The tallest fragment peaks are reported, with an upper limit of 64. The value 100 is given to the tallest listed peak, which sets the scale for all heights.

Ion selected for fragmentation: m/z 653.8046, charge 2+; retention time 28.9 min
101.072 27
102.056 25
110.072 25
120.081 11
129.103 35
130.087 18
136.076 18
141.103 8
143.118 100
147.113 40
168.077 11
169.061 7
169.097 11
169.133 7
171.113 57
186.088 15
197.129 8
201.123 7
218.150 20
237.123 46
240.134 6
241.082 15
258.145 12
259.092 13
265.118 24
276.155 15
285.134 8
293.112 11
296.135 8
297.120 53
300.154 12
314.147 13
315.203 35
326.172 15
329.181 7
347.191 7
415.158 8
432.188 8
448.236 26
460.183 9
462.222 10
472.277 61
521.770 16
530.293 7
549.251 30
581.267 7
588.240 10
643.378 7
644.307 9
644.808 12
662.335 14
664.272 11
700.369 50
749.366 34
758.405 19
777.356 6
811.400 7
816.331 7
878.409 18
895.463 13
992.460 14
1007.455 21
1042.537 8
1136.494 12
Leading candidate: GLEEESLSDEAK, probability 0.99
Modifications: none
Molecular formula: C53H87N13O25
Bonds covered: 10 of 11
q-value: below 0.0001
From protein: SEC-C motif domain protein (MXAN_5551, Q1D0Y3)
Residues: 214-225
Species: Myxococcus xanthus
Interpreted peaks:
147.113: y1
218.150: y2
347.191: y3
462.222: y4
549.251: y5
662.335: y6
749.366: y7
878.409: y8
1007.455: y9
1136.494: y10
171.113: b2
300.154: b3
129.103: y1-H2O
130.087: y1-NH3
201.123: y2-NH3
329.181: y3-H2O
143.118: a2
102.056: immonium E
Likely also present: TYFHDISQPAK (2+, m/z 653.83): b2 265.118, y3 315.203, y5 530.293, y6 643.378, b5 664.272, y7 758.405, b6 777.356, y8 895.463, y9 1042.537

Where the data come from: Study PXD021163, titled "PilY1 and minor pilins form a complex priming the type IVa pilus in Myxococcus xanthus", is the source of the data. Organism: Myxococcus xanthus DK 1622. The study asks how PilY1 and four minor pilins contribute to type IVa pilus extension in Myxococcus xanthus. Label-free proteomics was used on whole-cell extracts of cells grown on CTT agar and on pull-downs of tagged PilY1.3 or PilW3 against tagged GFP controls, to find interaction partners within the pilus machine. Sample details: strain: DK1622 derivative. The proteins were cleaved with trypsin. Instrument | Q Exactive.